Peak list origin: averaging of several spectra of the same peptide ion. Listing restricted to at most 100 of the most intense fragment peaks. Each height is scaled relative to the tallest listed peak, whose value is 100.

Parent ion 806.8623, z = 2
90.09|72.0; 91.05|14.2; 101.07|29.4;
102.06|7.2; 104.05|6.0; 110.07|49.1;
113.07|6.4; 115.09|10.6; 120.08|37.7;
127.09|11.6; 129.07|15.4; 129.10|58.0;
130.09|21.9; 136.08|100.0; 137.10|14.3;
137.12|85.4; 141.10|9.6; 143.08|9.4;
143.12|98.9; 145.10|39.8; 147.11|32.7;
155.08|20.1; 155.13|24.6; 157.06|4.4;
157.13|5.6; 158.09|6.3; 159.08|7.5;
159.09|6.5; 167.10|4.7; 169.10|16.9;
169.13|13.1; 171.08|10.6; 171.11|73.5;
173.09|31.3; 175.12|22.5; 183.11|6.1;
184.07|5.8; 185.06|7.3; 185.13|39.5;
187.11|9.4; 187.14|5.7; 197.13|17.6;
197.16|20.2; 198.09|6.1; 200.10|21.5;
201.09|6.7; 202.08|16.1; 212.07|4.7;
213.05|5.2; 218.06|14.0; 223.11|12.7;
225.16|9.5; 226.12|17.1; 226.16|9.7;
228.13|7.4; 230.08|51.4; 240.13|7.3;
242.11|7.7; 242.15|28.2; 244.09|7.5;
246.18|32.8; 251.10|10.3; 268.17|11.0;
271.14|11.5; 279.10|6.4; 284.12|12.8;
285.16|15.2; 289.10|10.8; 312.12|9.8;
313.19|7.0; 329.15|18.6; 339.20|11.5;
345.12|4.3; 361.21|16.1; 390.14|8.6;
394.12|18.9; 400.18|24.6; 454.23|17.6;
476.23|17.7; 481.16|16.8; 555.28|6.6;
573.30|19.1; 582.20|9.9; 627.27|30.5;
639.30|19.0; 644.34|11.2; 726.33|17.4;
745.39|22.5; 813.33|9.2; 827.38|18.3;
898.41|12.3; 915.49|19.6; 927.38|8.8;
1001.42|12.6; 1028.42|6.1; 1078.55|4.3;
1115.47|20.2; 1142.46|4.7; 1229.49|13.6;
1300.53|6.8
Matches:
1. IGAAASNTNADWYCR, probability 99%
Modifications: none | Calculated mass: 1611.7100 Da | Matched intensity: 24% | Source protein: CDP-diacylglycerol--serine O-phosphatidyltransferase PssA (pssA, P23830) | Position in protein: 97-111 | Residues the ladder does not order: I1-G2, A10-D11, W12-C14
Matched peaks: 175.12 [y1+ +R], 627.27 [y4+ +WYC], 813.33 [y6+ +AD], 927.38 [y7+ +N], 1028.42 [y8+ +T], 1142.46 [y9+ +N], 1229.49 [y10+ +S], 1300.53 [y11+ +A], 171.11 [b2+ +IG], 242.15 [b3+ +A], 313.19 [b4+ +A], 158.09 [y1-NH3+], 143.12 [a2+], 200.10 [internal GAA], 271.14 [internal GAAA], 136.08 [Imm-Y], 159.09 [Imm-W]

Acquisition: The sample analysed here came from Escherichia coli. The method of fragmentation was HCD.